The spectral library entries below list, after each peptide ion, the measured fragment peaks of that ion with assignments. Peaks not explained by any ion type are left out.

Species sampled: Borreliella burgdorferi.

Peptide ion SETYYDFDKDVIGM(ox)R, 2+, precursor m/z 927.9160
136.076: 34 = Y immonium
175.119: 18 = y1
189.087: 33 = a2
217.082: 74 = b2
300.120: 74 = b3-H2O
315.178: 17 = y3-CH4SO
318.130: 76 = b3
379.177: 24 = y3
428.262: 20 = y4-CH4SO
442.162: 14 = int YYD
463.184: 36 = b4-H2O
481.194: 11 = b4
492.261: 14 = y4
527.332: 34 = y5-CH4SO
543.210: 11 = int TYYD
591.329: 19 = y5
606.293: 9 = y10++
642.358: 29 = y6-CH4SO
655.824: 24 = y11-CH4SO++
687.823: 14 = y11++
706.357: 13 = y6
737.356: 19 = y12-CH4SO++
769.358: 9 = y12++
770.454: 51 = y7-CH4SO
787.882: 23 = y13-CH4SO++
819.880: 15 = y13++
834.452: 22 = y7
885.480: 38 = y8-CH4SO
895.918: 55 = precursor-CH4SO++
896.419: 70 = precursor-CH4SO++ iso1
949.480: 22 = y8
1032.550: 60 = y9-CH4SO
1096.547: 29 = y9
1147.576: 100 = y10-CH4SO
1211.575: 41 = y10
1264.504: 14 = b10
1310.639: 84 = y11-CH4SO
1374.637: 38 = y11
1473.702: 31 = y12-CH4SO
1574.752: 14 = y13-CH4SO
Match confidence: 99%